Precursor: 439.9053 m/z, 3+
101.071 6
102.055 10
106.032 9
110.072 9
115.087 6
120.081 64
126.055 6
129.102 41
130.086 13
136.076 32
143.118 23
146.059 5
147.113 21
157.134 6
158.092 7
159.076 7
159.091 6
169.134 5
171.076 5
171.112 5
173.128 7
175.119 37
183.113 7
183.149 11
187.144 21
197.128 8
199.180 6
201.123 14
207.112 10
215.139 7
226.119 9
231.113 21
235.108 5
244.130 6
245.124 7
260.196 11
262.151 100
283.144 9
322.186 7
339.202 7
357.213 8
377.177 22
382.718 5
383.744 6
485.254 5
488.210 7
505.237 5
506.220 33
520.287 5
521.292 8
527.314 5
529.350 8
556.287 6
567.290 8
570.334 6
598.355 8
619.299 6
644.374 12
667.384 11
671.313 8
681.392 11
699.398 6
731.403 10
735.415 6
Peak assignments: [(262.151, "y2"), (175.119, "y1"), (506.220, "y4"), (377.177, "y3"), (681.392, "b7-H2O"), (102.055, "E immonium"), (226.119, "b2-H2O"), (598.355, "b6"), (357.213, "b3"), (245.124, "y2-NH3"), (158.092, "y1-NH3"), (339.202, "b3-H2O"), (488.210, "y4-H2O"), (699.398, "b7"), (619.299, "y5"), (244.130, "b2"), (527.314, "b5")]
Putative peptide: DKILGATIEN[+0.9840]SR
Reliability: firm, 99%
Modifications: deamidation on N10
Chemical formula: C55H96N16O21
Monoisotopic mass: 1316.6936 Da
Share of listed intensity explained: 36%
Bond coverage: 9 of 11
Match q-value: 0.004
Species: Homo sapiens
Order taken from the database: D1-K2, L4-G5

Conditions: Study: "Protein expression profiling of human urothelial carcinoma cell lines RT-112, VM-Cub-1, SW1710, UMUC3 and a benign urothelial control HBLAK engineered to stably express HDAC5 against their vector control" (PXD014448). Sample organism: Homo sapiens. Conditions of this sample: strain: VM-CUB-1; material: cultured cells; genotype: empty vector control; health: urothelial carcinoma; medium: DMEM GlutaMAX with 10% fetal calf serum. The enzyme used for digestion was trypsin. For these measurements the instrument was Q Exactive and fragmentation was done by HCD.